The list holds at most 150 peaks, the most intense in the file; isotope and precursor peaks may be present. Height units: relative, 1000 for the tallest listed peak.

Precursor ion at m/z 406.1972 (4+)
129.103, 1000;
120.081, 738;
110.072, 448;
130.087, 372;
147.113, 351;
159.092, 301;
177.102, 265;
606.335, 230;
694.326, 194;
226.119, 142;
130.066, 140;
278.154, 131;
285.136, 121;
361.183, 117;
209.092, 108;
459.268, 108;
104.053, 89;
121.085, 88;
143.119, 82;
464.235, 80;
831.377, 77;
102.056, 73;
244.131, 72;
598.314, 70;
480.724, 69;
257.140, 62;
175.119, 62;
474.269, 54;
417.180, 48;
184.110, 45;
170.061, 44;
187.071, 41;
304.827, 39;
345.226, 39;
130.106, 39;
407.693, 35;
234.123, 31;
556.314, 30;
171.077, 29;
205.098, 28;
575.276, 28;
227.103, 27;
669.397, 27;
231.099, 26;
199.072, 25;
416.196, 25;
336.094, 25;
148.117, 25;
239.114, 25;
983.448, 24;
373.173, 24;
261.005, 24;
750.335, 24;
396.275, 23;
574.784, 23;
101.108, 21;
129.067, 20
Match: TDKEGIFHTEWMK [99%]
Modified residues: none
Elemental formula: C73H108N18O22S
Theoretical neutral mass: 1620.7606 Da
Share of listed intensity explained: 71%
Source protein: 6-phosphogluconate dehydrogenase, NADP(+)-dependent, decarboxylating (gndA, P80859)
Taxon: Bacillus subtilis
Measured neutral mass: 1620.760 Da
Stretches of unproven order: T1-E4, G5-F7, T9-E10
Ion assignments: 101.108 immonium K | 102.056 immonium E | 104.053 immonium M | 110.072 immonium H | 120.081 immonium F | 121.085 immonium F 13C | 129.103 y1-H2O+ | 130.087 y1-NH3+ | 130.106 y1-H2O+ 13C | 147.113 y1+ | 148.117 y1+ 13C | 159.092 immonium W | 187.071 internal-EG | 199.072 b2-H2O+ | 231.099 internal-TE | 239.114 internal-HT | 244.131 internal-DK | 257.140 internal-FH-CO | 278.154 y2+ | 285.136 internal-FH | 373.173 internal-DKE | 416.196 y6++ | 417.180 internal-TEW | 464.235 y3+ | 480.724 y7-H2O++ | 574.784 y9++ | 694.326 y5+ | 831.377 y6+

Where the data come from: The sample was obtained from Bacillus subtilis subsp. subtilis str. 168. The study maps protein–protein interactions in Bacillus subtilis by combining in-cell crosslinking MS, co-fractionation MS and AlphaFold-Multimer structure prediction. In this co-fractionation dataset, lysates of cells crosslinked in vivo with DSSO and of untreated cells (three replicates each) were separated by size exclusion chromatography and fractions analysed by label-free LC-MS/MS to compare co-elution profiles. Sample conditions: strain: 168. The protease used was trypsin. Instrument | Q Exactive.